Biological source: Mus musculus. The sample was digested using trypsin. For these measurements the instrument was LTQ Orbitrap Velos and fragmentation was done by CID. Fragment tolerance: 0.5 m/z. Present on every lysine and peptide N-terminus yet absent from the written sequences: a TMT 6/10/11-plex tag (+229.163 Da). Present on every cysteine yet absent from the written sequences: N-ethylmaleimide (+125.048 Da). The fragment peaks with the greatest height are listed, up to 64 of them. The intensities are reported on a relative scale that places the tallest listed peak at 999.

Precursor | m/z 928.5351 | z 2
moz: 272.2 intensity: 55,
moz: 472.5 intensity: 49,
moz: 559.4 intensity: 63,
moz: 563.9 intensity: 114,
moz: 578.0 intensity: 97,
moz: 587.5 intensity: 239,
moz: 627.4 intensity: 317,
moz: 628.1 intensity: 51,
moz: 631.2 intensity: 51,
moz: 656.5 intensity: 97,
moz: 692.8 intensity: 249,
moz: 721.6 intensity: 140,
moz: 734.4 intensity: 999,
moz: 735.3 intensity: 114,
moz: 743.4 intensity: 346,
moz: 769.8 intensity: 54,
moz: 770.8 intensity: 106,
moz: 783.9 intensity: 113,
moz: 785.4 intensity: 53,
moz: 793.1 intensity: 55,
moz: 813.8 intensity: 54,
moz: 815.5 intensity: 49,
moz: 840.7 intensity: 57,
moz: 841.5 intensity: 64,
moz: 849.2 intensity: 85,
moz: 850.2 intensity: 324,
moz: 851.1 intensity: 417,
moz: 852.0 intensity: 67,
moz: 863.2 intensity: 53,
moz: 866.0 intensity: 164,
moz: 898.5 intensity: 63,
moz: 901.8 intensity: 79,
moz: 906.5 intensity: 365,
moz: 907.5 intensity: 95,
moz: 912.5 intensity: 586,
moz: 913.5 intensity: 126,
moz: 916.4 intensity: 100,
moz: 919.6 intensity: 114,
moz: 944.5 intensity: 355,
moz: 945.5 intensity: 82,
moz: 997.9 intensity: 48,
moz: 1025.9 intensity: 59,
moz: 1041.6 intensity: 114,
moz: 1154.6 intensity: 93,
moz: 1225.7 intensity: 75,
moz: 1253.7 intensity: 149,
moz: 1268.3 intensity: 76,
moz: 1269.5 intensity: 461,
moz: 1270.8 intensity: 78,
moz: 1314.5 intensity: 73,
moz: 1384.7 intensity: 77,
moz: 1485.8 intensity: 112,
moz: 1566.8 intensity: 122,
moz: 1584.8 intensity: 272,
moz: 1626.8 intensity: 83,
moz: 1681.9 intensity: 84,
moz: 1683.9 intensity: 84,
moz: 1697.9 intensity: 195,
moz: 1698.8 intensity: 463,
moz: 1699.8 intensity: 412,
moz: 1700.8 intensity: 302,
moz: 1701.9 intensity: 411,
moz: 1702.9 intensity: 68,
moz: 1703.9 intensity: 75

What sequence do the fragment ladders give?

From precursor m/z 928.5351 and charge 2+, the neutral mass comes to 1855.056 Da.

y ladder as read from the C-terminus, with water plus a proton (19.018) as the base:
y2 272.2: +253.2 = a gap that fits P + R (order open)
y ion 912.5: +640.3 = unidentified residues
y ion 1269.5: +357.0 = a gap that fits K(+229.16), or C(+125.05) + E (order open)
From the last y ion to the intact peptide (MH+): 586.6 = K(+229.16) with the terminal +229.16

b ions: N-terminus first, starting mass one proton (1.007):
b1 587.5: +586.5 = K(+229.16) with the terminal +229.16
b ion 944.5: +357.0 = a gap that fits K(+229.16), or C(+125.05) + E (order open)
b ion 1154.6: +210.1 = a gap that fits L/I + P (order open)
b ion 1253.7: +99.1 = V
b ion 1384.7: +131.0 = M
b ion 1485.8: +101.1 = T
b ion 1584.8: +99.0 = V
b ion 1681.9: +97.1 = P
Delta mass, final b ion to full peptide (MH+ minus water): 156.2 = R

Reading, N- to C-terminus: K<357.0><210.1>VMTVPR (unresolved stretches are given as masses).

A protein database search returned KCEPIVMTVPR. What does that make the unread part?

357.0: C[Nethylmaleimide]E, 357.099 by calculation
210.1: PI, 210.137 by calculation
Peptide mass: 1855.047 Da (calculated).

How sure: very high, 99%
Interpreted peaks: 272.2 (y2), 559.4 (a1), 578.0 (b5++), 587.5 (b1), 627.4 (b6++), 692.8 (b7++), 743.4 (b8++), 793.1 (b9++), 841.5 (b10++), 912.5 (y8), 913.5 (y8 isotope), 916.4 (a3), 919.6 (precursor-H2O++), 944.5 (b3), 945.5 (b3 isotope), 1041.6 (b4 or y9), 1154.6 (b5), 1225.7 (a6), 1253.7 (b6), 1269.5 (y10), 1384.7 (b7), 1485.8 (b8), 1566.8 (b9-H2O), 1584.8 (b9), 1681.9 (b10)